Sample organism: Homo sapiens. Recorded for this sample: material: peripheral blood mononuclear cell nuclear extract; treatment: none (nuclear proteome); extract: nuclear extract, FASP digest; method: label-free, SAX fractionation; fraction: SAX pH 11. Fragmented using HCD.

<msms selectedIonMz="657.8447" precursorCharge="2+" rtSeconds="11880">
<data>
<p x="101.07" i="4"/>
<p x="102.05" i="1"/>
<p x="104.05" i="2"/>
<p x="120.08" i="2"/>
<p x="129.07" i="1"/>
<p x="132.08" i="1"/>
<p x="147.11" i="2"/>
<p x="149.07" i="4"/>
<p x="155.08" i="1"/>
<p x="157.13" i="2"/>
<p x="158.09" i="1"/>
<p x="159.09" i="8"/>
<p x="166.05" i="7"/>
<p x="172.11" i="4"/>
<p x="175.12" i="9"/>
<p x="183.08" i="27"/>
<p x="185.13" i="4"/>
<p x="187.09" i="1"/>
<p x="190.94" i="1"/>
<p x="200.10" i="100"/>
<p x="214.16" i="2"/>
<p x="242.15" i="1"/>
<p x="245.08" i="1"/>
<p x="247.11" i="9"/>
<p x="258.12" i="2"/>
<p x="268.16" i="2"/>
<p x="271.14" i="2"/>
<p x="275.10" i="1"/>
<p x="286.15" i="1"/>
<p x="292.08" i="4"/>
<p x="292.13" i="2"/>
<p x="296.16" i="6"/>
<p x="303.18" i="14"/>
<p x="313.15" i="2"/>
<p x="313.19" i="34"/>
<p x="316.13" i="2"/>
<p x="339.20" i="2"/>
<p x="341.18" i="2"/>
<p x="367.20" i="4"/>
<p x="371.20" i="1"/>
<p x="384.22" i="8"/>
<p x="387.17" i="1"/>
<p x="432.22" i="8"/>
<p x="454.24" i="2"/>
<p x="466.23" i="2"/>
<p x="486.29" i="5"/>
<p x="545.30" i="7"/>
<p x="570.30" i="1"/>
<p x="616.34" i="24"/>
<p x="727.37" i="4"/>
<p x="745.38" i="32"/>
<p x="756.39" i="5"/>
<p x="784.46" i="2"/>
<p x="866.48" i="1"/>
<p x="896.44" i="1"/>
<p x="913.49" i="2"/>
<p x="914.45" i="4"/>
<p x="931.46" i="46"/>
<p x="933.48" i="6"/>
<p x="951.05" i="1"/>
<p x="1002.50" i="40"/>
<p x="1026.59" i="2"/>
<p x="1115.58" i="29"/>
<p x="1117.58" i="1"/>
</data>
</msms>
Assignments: y1 +R at 175.12, y2 +Q at 303.18, y3 +E at 432.22, y4 +L at 545.30, y5 +A at 616.34, y6 +E at 745.38, y7 +W at 931.46, y7++ at 466.23, y8 +A at 1002.50, y9 +L at 1115.58, b2 +AQ at 200.10, b3 +L at 313.19, b4 +A at 384.22, b5 +W at 570.30, y1-NH3 at 158.09, y2-NH3 at 286.15, y6-H2O at 727.37, b2-NH3 at 183.08, b3-NH3 at 296.16, b4-NH3 at 367.20, a2 at 172.11, int(LA-CO) at 157.13, int(LA) at 185.13, int(QL-CO) at 214.16, int(QL) at 242.15, int(AW) at 258.12, int(WE) at 316.13, int(AWE) at 387.17, immonium Q at 101.07, immonium E at 102.05, immonium W at 159.09
Sequences that fit: {"AQLAWEALEQR": 0.99}
PTMs: none | Calculated mass: 1313.6728 Da | Explained intensity: 84% | Order not shown by the fragments: A1-Q2